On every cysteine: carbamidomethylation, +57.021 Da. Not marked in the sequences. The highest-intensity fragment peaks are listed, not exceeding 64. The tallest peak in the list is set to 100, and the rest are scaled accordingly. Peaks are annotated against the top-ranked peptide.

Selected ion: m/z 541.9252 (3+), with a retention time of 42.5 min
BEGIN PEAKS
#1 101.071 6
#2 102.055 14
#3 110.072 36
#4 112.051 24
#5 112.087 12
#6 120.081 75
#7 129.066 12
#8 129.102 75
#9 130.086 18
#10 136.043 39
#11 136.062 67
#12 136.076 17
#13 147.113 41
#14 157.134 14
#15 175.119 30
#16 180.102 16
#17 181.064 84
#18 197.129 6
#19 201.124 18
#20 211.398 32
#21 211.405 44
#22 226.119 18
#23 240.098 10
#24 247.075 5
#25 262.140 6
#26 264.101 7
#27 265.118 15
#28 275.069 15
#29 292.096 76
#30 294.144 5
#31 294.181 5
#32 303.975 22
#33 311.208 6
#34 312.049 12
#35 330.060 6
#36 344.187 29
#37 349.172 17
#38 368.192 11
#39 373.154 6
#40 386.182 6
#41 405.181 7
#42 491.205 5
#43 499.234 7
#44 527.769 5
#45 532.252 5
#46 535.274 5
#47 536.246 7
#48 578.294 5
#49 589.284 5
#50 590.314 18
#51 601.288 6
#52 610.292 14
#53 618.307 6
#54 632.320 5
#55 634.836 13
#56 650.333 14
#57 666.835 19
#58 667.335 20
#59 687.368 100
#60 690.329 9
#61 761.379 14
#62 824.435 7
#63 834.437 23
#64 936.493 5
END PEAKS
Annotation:
* 147.113 = y1
* 262.140 = y2
* 349.172 = y3
* 590.314 = y6
* 687.368 = y7
* 344.187 = y7++
* 834.437 = y8
* 610.292 = y11++
* 666.835 = y12++
* 292.096 = b2
* 405.181 = b3
* 129.102 = y1-H2O
* 130.086 = y1-NH3
* 527.769 = y10-H2O++
* 578.294 = y11-CH4SO++
* 601.288 = y11-H2O++
* 634.836 = y12-CH4SO++
* 275.069 = b2-NH3
* 136.043 = a1
* 264.101 = a2
* 536.246 = prec-NH3+++
* 129.066 = int(GA)
* 201.124 = int(IS)
* 226.119 = int(PGA)
* 386.182 = int(THF)
* 499.234 = int(IM[Oxidation]TH)
* 101.071 = imm. Q
* 110.072 = imm. H
* 120.081 = imm. F
* 667.335 = y12++ M+1
Proposed sequence: M[Dioxidation]QIM[Oxidation]THFPGAISDK - more likely than not, 80%
Precursor neutral mass: 1622.754 Da

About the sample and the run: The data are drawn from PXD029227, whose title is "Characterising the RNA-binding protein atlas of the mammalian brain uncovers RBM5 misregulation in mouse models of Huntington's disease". The sample comes from Mus musculus. The study develops brain-pCLAP, a UV cross-linking and oligo(dT) pull-down workflow that identifies RNA-binding proteins and their RNA-binding regions in mouse brain. In these runs, one hemisphere of each wild-type mouse brain was UV cross-linked and the other was left un-cross-linked as background control. Four mice were used. Conditions of this sample: material: brain hemisphere dissociated cells; genotype: wild type (R6/2 littermate); treatment: not cross-linked; extract: oligo(dT) pull-down of RNA-bound peptides; method: Q Exactive HF, C18 nanoLC, DDA. The enzyme used for digestion was trypsin. The fragmentation method was HCD.